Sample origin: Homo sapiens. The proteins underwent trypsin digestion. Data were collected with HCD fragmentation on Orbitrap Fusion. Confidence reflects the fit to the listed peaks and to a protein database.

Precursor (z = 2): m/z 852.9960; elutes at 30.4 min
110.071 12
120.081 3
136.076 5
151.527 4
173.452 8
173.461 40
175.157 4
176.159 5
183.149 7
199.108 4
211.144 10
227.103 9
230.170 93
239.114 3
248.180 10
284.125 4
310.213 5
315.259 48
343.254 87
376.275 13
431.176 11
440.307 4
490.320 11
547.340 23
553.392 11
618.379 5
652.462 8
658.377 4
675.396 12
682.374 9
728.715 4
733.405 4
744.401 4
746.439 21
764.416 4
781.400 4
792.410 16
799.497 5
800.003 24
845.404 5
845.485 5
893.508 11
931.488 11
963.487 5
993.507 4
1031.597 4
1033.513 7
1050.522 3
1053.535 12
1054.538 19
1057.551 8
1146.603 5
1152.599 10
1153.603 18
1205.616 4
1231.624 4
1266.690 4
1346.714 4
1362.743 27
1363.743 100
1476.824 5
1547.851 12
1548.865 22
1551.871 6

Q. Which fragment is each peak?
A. y(1) +K[TMT6plex] at 376.275 | y(3) +GG at 490.320 | y(4) +G at 547.340 | y(5) +Q at 675.396 | y(6) +A at 746.439 | y(7) +F at 893.508 | y(8) +C[Carbamidomethyl] at 1053.535 | y(9) +V at 1152.599 | y(11) +PI at 1362.743 | b(1) +[TMT6plex]-I at 343.254 | b(2) +P at 440.307 | b(3) +I at 553.392 | b(4) +V at 652.462 | y(5)-NH3 at 658.377 | a(1) at 315.259 | PIV internal at 310.213 | imm(F) at 120.081 | cleaved tag at 230.170

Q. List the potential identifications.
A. [TMT6plex]-IPIVC[Carbamidomethyl]FAQGGGK[TMT6plex]
Estimated probability: 0.99

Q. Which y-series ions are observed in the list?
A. y1, y3, y4, y5, y6, y7, y8, y9 and y11.